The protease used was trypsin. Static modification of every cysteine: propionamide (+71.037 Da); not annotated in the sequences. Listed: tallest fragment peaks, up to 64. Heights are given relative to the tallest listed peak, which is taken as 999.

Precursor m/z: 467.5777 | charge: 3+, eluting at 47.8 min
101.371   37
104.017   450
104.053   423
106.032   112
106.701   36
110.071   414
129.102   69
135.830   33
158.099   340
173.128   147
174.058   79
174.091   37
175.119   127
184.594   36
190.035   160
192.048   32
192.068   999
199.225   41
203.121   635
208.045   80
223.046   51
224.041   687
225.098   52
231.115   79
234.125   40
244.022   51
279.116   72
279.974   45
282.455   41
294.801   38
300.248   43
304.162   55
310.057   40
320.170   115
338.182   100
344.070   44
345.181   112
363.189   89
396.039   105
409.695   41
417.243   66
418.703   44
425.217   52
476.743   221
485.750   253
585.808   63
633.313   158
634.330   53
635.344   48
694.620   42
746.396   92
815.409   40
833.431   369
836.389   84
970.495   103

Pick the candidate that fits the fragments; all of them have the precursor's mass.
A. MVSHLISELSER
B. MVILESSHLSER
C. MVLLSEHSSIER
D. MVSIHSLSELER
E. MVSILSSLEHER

MVSIHSLSELER, listed as D. Number of matched b and y ions: 7 for A, 6 for B, 6 for C, 11 for D and 7 for E.

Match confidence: secure
Fragment ions: immonium M at 104.053, immonium H at 110.071, y1 at 175.119, a2 at 203.121, b2 at 231.115, y2 at 304.162, int SIH-H2O at 320.170, int SIH at 338.182, y3 at 417.243, y8-H2O++ at 476.743, y8++ at 485.750, y10++ at 585.808, y5 at 633.313, y11++ at 635.344, y6 at 746.396, y7 at 833.431, y8 at 970.495